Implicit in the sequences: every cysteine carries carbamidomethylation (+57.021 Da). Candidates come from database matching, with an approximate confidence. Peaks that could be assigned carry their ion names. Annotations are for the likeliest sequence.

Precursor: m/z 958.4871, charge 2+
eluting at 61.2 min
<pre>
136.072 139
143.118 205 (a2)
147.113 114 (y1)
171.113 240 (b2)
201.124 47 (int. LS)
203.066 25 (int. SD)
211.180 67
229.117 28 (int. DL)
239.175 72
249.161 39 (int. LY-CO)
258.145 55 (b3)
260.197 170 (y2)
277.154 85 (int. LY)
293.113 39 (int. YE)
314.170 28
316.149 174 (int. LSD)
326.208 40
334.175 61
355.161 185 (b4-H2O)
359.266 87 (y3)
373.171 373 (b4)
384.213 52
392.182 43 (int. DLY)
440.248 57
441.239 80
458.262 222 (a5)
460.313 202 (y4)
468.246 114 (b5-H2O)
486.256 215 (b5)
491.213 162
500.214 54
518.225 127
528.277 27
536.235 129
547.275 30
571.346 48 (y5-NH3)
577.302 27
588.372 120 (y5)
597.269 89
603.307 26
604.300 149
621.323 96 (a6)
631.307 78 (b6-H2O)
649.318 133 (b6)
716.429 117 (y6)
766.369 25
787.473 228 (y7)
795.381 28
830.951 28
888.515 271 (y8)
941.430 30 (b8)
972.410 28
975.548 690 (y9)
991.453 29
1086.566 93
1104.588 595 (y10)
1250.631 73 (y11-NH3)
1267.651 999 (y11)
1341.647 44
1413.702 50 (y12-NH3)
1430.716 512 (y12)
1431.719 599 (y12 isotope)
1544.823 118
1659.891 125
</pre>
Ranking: {"GLSDLYYESTAQQTVIK": "very strong, 99%"}
Modifications: none; Precursor error: +1.1 ppm; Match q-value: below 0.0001; Organism: Sordaria macrospora

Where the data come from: The analysed material came from Sordaria macrospora. Conditions of this sample: strain: R19027 (wild type); genotype: wild type; genome: PRJNA391581; material: mycelium; time: 7 days; medium: BMM liquid medium; method: trypsin digestion, pH 8. Digestion enzyme: trypsin.